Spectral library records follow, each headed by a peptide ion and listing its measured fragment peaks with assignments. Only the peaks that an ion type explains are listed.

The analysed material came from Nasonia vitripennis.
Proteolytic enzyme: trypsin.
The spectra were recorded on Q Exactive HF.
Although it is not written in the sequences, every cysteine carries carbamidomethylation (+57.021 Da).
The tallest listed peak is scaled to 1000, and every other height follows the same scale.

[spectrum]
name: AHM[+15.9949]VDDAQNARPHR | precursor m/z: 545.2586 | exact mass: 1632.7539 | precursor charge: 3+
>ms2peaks
157.109|11 [y1-H2O]
175.119|273 [y1]
181.109|220 [a2]
209.103|835 [b2]
285.102|11 [int. HM[+15.9949]]
292.140|84 [b3-CH4SO]
338.130|17 [b3-H2O]
356.139|90 [b3]
409.230|97 [y3]
475.257|319 [y8²⁺]
521.579|193 [y13³⁺]
523.927|127 [precursor-CH4SO³⁺]
532.771|215 [y9²⁺]
539.586|17 [precursor-NH3³⁺]
581.769|37 [y10-NH3²⁺]
590.283|133 [y10²⁺]
631.306|23 [y11-NH3²⁺]
639.818|438 [y11²⁺]
681.337|1000 [y12-CH4SO²⁺]
685.261|20 [b6]
704.332|51 [y12-H2O²⁺]
713.336|438 [y12²⁺]
733.381|23 [y6-NH3]
Posterior probability: 99%

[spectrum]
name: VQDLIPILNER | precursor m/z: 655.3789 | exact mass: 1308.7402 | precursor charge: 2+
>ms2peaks
101.071|33 [Q immonium]
175.119|61 [y1]
183.149|12 [int. IP-CO]
199.181|13 [int. LI-CO]
201.123|26 [int. DL-CO]
211.108|63 [b2-NH3]
211.144|14 [int. IP]
227.174|19 [int. LI]
228.134|166 [b2]
229.117|50 [int. DL]
244.093|72 [int. QD]
326.134|20 [b3-NH3]
342.203|57 [int. DLI]
343.161|309 [b3]
357.176|86 [int. QDL]
418.201|15 [y3]
428.250|81 [a4]
439.218|26 [b4-NH3]
456.245|160 [b4]
470.261|50 [int. QDLI]
531.286|20 [y4]
541.335|32 [a5]
569.329|21 [b5]
724.400|34 [y6-NH3]
741.424|1000 [y6]
854.508|145 [y7]
967.592|80 [y8]
1082.619|259 [y9]
Posterior probability: 99%

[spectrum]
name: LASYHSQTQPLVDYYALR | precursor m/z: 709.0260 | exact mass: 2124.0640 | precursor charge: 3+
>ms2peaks
157.133|174 [a2]
158.092|56 [y1-NH3]
175.119|199 [y1]
183.149|583 [int. PL-CO]
185.128|142 [b2]
211.144|413 [int. PL]
212.104|36 [int. QT-H2O]
216.099|36 [int. SQ]
230.115|62 [int. QT]
244.165|1000 [a3]
339.202|179 [int. QPL]
359.240|68 [y3]
425.239|76 [int. PLVD]
435.710|89 [b8-H2O²⁺]
499.737|109 [b9-H2O²⁺]
508.742|100 [b9²⁺]
522.306|173 [y4]
555.299|124 [y9²⁺]
557.267|79 [b10²⁺]
572.284|37 [b5]
685.366|470 [y5]
769.364|34 [b7-H2O]
787.372|96 [b7]
800.393|765 [y6]
870.405|135 [b8-H2O]
888.426|135 [b8]
899.460|756 [y7]
998.472|147 [b9-H2O]
1012.547|179 [y8]
1016.479|370 [b9]
1109.596|861 [y9]
Posterior probability: 99%

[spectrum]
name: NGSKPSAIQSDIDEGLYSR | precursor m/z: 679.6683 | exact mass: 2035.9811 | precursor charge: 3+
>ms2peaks
172.071|50 [b2]
175.118|80 [y1]
201.123|85 [int. DI-CO]
203.065|30 [int. SD]
216.097|15 [int. QS]
216.133|29 [int. SK]
229.118|67 [int. DI]
242.078|15 [b3-NH3]
242.150|53 [int. IQ]
245.076|56 [int. DE]
245.126|19 [y2-NH3]
256.129|28 [int. PSA]
259.103|28 [b3]
262.150|114 [y2]
302.096|19 [int. DEG]
313.113|63 [int. QSD-H2O]
331.124|64 [int. QSD]
344.147|18 [int. DID]
378.206|29 [b8²⁺]
384.225|19 [int. KPSA]
425.214|251 [y3]
431.175|25 [int. SDID]
433.227|17 [b9-H2O²⁺]
442.236|84 [b9²⁺]
525.745|18 [y9-NH3²⁺]
534.758|46 [b11-NH3²⁺]
538.293|78 [y4]
543.263|19 [b11²⁺]
595.319|493 [y5]
624.304|56 [b7-H2O]
625.298|84 [b7-NH3]
632.793|60 [y11-H2O²⁺]
642.320|482 [b7]
706.348|59 [y6-H2O]
707.340|24 [y6-NH3]
724.361|458 [y6]
727.405|17 [a8]
737.389|65 [b8-H2O]
738.382|72 [b8-NH3]
755.403|468 [b8]
839.389|1000 [y7]
952.473|353 [y8]
1067.505|255 [y9]
1085.523|281 [b11]
1136.523|53 [y10-H2O]
1154.532|535 [y10]
1198.613|20 [b12]
1265.557|68 [y11-NH3]
1282.588|76 [y11]
Posterior probability: 99%